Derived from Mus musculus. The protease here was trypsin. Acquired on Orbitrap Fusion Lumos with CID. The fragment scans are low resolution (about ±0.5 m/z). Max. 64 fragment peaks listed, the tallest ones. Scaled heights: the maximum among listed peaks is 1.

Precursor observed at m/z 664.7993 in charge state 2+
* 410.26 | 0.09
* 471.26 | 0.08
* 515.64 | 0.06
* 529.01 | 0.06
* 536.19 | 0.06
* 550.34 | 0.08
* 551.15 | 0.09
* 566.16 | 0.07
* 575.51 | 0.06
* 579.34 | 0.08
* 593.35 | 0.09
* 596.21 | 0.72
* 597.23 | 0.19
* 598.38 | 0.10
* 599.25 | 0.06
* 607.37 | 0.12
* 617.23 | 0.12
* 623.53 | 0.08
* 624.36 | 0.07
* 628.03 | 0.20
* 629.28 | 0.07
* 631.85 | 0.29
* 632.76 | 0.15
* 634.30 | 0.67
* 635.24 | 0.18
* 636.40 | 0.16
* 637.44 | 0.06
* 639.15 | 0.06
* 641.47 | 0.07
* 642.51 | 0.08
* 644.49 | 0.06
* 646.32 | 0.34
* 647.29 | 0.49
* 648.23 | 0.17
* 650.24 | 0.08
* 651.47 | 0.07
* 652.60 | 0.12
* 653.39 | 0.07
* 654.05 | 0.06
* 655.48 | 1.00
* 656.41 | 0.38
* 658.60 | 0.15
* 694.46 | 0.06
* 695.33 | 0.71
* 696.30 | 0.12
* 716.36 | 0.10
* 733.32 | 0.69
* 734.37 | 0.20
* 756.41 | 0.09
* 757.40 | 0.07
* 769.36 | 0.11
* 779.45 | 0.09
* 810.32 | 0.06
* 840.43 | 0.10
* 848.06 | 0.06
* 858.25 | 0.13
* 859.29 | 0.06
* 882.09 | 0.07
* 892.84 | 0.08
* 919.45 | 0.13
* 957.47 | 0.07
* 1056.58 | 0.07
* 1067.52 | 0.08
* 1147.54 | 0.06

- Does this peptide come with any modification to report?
  No modifications to list.

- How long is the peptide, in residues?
  A total of 10 residues.

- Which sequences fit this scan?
  DNQLYVWNNY (0.99)

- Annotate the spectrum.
  410.26 (y3); 471.26 (b4); 596.21 (y4); 597.23 (y4 isotope); 617.23 (b5-NH3); 634.30 (b5); 635.24 (b5 isotope); 655.48 (parent-H2O 2+); 695.33 (y5); 696.30 (y5 isotope); 716.36 (b6-NH3); 733.32 (b6); 734.37 (b6 isotope); 858.25 (y6); 859.29 (y6 isotope); 919.45 (b7); 1147.54 (b9)